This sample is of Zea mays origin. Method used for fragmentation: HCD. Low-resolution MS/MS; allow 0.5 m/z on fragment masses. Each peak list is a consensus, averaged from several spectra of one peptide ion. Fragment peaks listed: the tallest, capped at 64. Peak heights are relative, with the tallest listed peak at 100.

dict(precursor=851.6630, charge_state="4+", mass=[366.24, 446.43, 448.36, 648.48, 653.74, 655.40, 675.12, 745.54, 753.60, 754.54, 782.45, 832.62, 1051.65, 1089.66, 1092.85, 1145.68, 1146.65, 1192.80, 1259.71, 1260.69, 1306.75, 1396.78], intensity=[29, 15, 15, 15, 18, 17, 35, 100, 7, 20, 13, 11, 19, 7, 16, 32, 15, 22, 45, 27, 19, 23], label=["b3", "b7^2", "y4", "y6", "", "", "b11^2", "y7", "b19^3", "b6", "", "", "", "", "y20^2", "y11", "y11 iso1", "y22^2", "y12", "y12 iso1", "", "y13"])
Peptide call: VHEFLQHEAQEANFVDIHNGDDIPSLATTR
Assignment confidence: 90%
Could also be: none
PTMs: none | Elemental formula: C148H223N43O50